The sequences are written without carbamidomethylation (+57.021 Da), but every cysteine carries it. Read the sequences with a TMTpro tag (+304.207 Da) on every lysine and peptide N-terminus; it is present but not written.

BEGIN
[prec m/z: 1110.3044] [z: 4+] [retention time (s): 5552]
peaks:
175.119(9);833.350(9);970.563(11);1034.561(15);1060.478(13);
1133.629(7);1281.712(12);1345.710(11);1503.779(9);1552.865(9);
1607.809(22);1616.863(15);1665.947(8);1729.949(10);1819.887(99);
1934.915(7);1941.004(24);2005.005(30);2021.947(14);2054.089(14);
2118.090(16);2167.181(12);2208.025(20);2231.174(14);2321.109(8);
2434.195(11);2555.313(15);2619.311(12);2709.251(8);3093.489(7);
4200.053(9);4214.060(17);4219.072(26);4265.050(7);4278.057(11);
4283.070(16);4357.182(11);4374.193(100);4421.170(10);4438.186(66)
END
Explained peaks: 175.119: y1, 833.350: y7, 1060.478: y9, 1607.809: y11, 1819.887: y13, 1934.915: y14, 2021.947: y15, 2208.025: y16, 2321.109: y17, 2434.195: y18, 2709.251: y20, 3093.489: y24, 1034.561: b6, 1133.629: b7, 1345.710: b9, 1503.779: b11, 1616.863: b12, 1729.949: b13, 2005.005: b15, 2118.090: b16, 2231.174: b17, 2619.311: b20, 970.563: b6-64, 1281.712: b9-64, 1552.865: b12-64, 1665.947: b13-64, 1941.004: b15-64, 2054.089: b16-64, 2167.181: b17-64, 2555.313: b20-64, 4438.186: precursor
Rank 1: IM[Oxidation]RPTDVPDTGLLCDLLWSDPDKDVQGWGENDR
Match confidence: confident
Modifications: oxidation on M2 | Elemental formula: C180[13C]14H303N47[15N]4O63S2 | Calculated mass: 4437.1866 Da | Precursor mass error: +0.4 ppm | Explained intensity: 72% | Residues the ladder does not order: I1-D6, P8-D9, T10-G11, C14-D15, P21-D22, K23-D24, V25-Q26, G27-D32

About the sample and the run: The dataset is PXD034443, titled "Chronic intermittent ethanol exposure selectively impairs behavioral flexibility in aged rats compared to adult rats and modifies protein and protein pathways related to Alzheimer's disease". The origin of the sample is Rattus norvegicus. Sample conditions: material: hippocampus; time: young adult (8 weeks old at start); tmt mix: ethanol gavage and water gavage rats; fraction: 24. The proteins underwent trypsin digestion. The instrument used was Q Exactive HF.